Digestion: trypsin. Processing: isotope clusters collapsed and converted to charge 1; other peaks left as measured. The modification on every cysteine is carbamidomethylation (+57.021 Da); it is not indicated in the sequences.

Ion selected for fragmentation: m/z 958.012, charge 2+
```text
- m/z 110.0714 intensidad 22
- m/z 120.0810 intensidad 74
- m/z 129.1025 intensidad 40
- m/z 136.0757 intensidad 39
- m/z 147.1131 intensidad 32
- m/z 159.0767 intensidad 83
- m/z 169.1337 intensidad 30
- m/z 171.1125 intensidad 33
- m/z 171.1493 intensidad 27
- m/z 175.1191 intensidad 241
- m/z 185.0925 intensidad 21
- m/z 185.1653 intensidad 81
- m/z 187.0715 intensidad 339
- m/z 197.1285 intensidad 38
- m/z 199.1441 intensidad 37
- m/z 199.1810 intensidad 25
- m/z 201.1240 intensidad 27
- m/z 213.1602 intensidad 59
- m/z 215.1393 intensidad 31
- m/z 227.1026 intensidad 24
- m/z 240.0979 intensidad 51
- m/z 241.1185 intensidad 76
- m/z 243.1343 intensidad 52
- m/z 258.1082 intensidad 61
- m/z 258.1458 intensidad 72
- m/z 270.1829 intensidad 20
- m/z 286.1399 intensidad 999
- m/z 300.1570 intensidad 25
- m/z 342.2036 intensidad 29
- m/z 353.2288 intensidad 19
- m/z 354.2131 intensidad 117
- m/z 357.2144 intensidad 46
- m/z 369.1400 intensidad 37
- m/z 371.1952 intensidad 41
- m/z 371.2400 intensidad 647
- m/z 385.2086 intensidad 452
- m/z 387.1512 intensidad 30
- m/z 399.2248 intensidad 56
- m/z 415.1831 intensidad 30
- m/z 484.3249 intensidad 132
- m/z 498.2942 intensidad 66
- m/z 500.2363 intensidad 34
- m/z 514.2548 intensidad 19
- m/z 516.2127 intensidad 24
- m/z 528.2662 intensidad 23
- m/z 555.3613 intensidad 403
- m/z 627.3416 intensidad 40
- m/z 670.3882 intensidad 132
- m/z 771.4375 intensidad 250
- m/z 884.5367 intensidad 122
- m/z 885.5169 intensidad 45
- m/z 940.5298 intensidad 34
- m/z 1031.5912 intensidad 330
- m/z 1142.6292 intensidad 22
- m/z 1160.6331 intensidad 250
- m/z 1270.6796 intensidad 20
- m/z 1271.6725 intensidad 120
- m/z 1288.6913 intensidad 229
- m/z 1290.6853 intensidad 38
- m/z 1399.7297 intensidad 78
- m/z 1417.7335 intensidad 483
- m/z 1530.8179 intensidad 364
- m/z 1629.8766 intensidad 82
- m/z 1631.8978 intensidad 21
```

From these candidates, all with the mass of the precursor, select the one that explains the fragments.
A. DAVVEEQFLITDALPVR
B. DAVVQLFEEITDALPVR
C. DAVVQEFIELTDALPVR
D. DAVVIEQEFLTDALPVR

D fits best. A count of matched b and y ions gives 13 for A, 12 for B, 12 for C and 17 for D.

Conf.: 0.99
Ion assignments:
y1+: 175.1191
y3+: 371.2400
y4+: 484.3249
y5+: 555.3613
y6+: 670.3882
y7+: 771.4375
y9+: 1031.5912
y10+: 1160.6331
y11+: 1288.6913
y12+: 1417.7335
y13+: 1530.8179
y14+: 1629.8766
b2+: 187.0715
b3+: 286.1399
b4+: 385.2086
b5+: 498.2942
b6+: 627.3416
y3-H2O+: 353.2288
y3-NH3+: 354.2131
y10-H2O+: 1142.6292
y11-H2O+: 1270.6796
y11-NH3+: 1271.6725
y12-H2O+: 1399.7297
a2+: 159.0767
a3+: 258.1458
a4+: 357.2144
internal-PV-CO: 169.1337
internal-AV: 171.1125
internal-VV-CO: 171.1493
internal-VI-CO: 185.1653
internal-PV: 197.1285
internal-VV: 199.1441
internal-VI: 213.1602
internal-LT: 215.1393
internal-EQ-H2O: 240.0979
internal-IE: 243.1343
internal-EQ: 258.1082
internal-AVV: 270.1829
internal-DAL: 300.1570
internal-VIE: 342.2036
internal-EQE-H2O: 369.1400
internal-IEQ: 371.1952
internal-EQE: 387.1512
internal-IEQE: 500.2363
immonium F: 120.0810